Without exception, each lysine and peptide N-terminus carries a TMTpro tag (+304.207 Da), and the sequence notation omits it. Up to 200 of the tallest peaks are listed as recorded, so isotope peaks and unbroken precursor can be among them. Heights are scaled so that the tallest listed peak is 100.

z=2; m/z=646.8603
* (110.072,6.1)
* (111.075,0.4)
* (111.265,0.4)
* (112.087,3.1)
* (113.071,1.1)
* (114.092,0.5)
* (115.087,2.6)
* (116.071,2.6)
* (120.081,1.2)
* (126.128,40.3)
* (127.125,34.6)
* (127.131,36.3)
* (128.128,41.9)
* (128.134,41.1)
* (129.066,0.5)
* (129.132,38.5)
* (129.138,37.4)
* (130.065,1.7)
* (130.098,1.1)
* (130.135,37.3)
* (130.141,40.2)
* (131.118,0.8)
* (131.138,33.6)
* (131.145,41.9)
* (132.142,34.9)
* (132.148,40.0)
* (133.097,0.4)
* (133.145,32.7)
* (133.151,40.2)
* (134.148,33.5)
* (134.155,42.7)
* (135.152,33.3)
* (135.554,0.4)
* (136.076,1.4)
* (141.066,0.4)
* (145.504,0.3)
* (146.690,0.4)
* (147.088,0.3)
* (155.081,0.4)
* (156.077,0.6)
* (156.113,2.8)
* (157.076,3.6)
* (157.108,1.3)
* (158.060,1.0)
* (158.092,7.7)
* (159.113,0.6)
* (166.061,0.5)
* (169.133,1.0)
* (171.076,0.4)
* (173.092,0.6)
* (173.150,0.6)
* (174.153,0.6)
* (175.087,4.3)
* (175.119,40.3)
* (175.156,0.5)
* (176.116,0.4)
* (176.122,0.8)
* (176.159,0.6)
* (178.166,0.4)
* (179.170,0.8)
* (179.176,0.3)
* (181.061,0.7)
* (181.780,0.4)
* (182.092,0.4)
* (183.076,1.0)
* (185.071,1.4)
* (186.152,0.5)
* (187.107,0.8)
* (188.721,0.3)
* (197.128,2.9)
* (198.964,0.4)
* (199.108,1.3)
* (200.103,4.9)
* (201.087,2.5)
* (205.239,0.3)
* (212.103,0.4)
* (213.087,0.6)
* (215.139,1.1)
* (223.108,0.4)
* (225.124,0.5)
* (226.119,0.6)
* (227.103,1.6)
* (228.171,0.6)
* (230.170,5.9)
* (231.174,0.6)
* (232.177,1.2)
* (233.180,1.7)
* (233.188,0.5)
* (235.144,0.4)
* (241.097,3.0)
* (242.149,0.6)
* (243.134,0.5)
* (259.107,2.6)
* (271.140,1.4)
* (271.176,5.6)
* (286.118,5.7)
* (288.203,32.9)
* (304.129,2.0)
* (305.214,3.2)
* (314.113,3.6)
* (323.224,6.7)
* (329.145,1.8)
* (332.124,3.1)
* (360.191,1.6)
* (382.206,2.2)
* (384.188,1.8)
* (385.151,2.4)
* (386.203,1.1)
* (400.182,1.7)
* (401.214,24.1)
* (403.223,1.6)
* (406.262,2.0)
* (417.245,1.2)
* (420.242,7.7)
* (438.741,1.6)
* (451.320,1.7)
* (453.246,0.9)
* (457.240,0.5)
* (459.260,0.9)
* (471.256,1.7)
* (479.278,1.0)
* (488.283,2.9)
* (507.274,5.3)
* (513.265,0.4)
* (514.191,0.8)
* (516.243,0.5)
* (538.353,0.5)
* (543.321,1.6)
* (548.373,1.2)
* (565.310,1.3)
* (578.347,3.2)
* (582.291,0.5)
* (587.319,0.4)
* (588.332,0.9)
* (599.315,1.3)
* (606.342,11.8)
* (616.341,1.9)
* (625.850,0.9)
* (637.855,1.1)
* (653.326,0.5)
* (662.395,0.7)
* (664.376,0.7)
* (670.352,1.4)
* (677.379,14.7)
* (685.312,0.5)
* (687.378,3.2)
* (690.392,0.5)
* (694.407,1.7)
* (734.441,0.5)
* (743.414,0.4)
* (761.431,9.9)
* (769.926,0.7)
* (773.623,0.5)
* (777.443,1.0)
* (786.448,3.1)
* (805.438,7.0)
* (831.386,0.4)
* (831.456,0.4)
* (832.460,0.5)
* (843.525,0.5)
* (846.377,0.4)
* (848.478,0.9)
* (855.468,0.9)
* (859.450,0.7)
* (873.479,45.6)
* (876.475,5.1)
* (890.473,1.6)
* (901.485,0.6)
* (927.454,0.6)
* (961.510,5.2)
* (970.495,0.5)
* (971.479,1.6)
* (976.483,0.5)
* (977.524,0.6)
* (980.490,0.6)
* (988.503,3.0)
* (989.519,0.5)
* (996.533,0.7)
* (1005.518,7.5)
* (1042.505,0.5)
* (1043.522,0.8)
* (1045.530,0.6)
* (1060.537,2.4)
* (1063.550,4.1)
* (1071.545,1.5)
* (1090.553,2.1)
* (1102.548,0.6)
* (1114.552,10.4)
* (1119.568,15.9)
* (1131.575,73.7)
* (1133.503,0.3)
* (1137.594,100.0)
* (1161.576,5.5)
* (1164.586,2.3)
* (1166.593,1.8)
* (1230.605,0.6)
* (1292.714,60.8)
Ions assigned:
175.119 → y_1 +R
288.203 → y_2 +L
417.245 → y_3 +E
488.283 → y_4 +A
616.341 → y_5 +Q
687.378 → y_6 +A
786.448 → y_7 +V
873.479 → y_8 +S
420.242 → b_1 +D
507.274 → b_2 +S
606.342 → b_3 +V
677.379 → b_4 +A
805.438 → b_5 +Q
876.475 → b_6 +A
1005.518 → b_7 +E
157.108 → y_1-H2O
158.092 → y_1-NH3
271.176 → y_2-NH3
471.256 → y_4-NH3
599.315 → y_5-NH3
670.352 → y_6-NH3
855.468 → y_8-H2O
588.332 → b_3-H2O
859.450 → b_6-NH3
479.278 → a_2
578.347 → a_3
777.443 → a_5
848.478 → a_6
977.524 → a_7
637.855 → parent-H2O++
1292.714 → parent
271.140 → AQA internal
329.145 → QAE internal
386.203 → SVAQ internal
400.182 → AQAE internal
112.087 → imm. R-NH3
305.214 → cleaved tag
126.128 → tag reporter
127.125 → tag reporter
127.131 → tag reporter
128.128 → tag reporter
128.134 → tag reporter
129.132 → tag reporter
129.138 → tag reporter
130.135 → tag reporter
130.141 → tag reporter
131.138 → tag reporter
131.145 → tag reporter
132.142 → tag reporter
132.148 → tag reporter
133.145 → tag reporter
133.151 → tag reporter
134.148 → tag reporter
134.155 → tag reporter
135.152 → tag reporter
176.122 → y_1 isotope
Putative peptide: DSVAQAELR
Confidence: 99%
Error: +0.3 ppm
Share of listed intensity explained: 70%
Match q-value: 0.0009
From protein: Leucine-rich repeat-containing protein 14 (LRRC14, Q15048)
Residues: 416-424
Species: Homo sapiens
Observed mass: 1291.706 Da

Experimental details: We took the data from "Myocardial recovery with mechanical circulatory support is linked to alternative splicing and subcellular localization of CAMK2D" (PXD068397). The analysed material came from Homo sapiens. The protein sample was treated with trypsin for digestion. The peptides were measured on Q Exactive HF-X. Where isotope peaks gave a fragment's charge, it was converted to its singly charged m/z.